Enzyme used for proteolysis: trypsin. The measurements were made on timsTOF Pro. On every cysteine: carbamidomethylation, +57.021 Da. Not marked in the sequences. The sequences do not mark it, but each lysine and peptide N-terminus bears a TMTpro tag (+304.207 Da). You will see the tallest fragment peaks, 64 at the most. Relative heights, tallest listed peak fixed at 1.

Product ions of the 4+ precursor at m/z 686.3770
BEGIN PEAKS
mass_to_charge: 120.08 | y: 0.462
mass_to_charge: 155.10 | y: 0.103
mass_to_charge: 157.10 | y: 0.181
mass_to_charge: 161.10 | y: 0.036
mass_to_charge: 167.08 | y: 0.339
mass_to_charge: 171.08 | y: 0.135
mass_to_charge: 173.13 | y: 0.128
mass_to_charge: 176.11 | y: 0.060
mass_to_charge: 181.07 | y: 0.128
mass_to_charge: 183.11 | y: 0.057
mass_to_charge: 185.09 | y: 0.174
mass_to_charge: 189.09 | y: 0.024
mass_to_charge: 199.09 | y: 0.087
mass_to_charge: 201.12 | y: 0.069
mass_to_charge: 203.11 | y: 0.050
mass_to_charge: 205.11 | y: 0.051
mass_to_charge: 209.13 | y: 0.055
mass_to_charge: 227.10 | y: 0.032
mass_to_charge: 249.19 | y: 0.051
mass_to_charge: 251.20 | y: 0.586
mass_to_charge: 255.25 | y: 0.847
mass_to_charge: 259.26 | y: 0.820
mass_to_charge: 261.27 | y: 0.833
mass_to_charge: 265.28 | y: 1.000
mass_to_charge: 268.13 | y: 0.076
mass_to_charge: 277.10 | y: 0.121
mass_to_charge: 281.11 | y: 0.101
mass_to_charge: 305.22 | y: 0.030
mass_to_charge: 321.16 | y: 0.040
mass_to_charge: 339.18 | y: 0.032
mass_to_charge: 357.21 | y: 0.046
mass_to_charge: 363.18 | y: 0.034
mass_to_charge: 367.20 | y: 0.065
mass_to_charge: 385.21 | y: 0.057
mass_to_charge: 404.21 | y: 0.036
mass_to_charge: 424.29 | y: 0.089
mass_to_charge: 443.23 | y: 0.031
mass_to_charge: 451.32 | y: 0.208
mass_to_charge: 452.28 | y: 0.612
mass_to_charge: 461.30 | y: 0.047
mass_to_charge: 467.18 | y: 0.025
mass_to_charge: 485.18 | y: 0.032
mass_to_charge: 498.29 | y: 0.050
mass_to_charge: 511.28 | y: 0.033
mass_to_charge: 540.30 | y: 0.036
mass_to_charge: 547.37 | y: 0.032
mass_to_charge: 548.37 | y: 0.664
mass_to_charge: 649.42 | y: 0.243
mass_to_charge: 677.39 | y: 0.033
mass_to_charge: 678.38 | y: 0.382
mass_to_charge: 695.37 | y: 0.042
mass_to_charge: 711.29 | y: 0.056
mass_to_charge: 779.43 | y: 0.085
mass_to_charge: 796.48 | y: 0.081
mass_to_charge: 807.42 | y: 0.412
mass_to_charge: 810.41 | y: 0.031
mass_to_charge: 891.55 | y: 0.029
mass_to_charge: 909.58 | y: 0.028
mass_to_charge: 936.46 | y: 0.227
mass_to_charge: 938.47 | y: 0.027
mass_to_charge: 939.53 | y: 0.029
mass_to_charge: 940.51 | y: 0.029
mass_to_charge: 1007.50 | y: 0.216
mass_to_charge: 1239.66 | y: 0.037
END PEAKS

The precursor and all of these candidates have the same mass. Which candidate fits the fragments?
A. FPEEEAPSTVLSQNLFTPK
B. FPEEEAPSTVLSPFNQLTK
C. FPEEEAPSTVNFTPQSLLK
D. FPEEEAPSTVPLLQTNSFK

A
The number of matched b and y ions is 10 for A, 6 for B, 6 for C and 6 for D.

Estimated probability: 99%
Peak assignments: y(2) (548.37), b(1) (452.28), imm F (120.08), b(4) (807.42), b(3) (678.38), y(3) (649.42), b(5) (936.46), b(6) (1007.50), y(1) (451.32), a(1) (424.29), y(4) (796.48), internal PSTV (385.21), internal PSTVL (498.29), internal PEEE (485.18), y(5)-H2O (891.55), y(5) (909.58)